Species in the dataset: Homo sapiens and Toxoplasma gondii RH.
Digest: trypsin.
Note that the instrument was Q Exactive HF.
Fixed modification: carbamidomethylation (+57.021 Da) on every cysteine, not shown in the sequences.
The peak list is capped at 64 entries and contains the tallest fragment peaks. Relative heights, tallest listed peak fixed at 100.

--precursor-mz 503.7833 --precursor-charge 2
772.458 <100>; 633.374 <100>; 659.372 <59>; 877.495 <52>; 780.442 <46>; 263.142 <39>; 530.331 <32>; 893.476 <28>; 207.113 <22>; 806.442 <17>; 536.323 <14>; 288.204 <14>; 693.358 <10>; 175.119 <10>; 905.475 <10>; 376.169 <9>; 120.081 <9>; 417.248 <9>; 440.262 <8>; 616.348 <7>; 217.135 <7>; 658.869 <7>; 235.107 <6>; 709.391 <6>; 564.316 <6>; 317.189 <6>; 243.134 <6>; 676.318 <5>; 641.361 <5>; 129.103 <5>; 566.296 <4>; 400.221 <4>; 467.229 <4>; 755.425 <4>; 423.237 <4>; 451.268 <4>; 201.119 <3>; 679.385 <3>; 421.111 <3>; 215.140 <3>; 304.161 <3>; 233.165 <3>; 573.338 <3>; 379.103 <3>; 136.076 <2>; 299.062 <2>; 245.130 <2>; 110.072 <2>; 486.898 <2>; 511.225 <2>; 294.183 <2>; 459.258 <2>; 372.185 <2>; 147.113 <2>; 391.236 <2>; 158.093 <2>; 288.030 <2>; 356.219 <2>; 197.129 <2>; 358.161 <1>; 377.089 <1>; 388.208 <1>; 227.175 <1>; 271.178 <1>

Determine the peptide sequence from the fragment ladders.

For precursor m/z 503.7833 and charge 2+: neutral mass 1005.552 Da.

y series read C-terminus first; origin at water plus a proton (19.018):
y1 175.119: +156.101 = R
y2 304.161: +129.042 = E
y3 417.248: +113.087 = L/I
y4 530.331: +113.083 = L/I
y5 659.372: +129.041 = E
y6 772.458: +113.086 = L/I
Going from the last y ion to the whole peptide (MH+): 234.10 = a gap that could be A + Y, or F + S, or H + P

Result: <gap 234.10>LELLER, incomplete where a mass is shown. Any L could be I.

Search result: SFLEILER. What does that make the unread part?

Gap 234.10 -> SF (234.100)
The whole peptide comes to 1005.549 Da, against 1005.552 measured.

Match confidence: secure, 99%
Matched peaks: {"y1": 175.119, "y2": 304.161, "y3": 417.248, "y4": 530.331, "y5": 659.372, "y6": 772.458, "b2": 235.107, "y1-NH3": 158.093, "y3-NH3": 400.221, "y5-H2O": 641.361, "y6-NH3": 755.425, "y7-H2O 2+": 451.268, "a2": 207.113, "internal-LEI": 356.219, "imm F": 120.081}
Probable co-eluting peptide: MPFPLTFR [z=2] - b3 376.169, y3 423.237, y4 536.323, y5 633.374, y6 780.442, y7 877.495